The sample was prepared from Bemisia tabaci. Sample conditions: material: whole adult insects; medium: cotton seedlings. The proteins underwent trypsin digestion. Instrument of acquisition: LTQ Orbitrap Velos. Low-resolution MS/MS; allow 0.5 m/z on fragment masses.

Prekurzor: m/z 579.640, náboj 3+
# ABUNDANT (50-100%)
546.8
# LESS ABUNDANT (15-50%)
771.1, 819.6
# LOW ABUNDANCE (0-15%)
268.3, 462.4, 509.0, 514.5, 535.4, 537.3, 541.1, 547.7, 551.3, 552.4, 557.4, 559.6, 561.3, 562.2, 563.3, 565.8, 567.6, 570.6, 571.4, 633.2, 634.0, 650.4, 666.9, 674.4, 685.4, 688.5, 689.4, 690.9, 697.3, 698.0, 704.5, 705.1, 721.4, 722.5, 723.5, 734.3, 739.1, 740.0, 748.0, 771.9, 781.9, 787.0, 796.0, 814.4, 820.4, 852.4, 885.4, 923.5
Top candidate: VPFQNVEAMADKFIK (prob. 99%)
Mods: none
Elemental formula: C80H125N19O22S
Bond coverage: 5 of 14
Organism: Bemisia tabaci
Precursor neutral mass: 1735.898 Da
Residues whose order the peaks leave open: F3-E7, A10-K15
Identified fragments:
  546.8 y14^3
  771.1 y13^2
  819.6 y14^2
  514.5 y13^3
  704.5 y6-NH3
  462.4 y8^2
  721.4 y6
  814.4 b7
  885.4 b8
  722.5 y6 iso1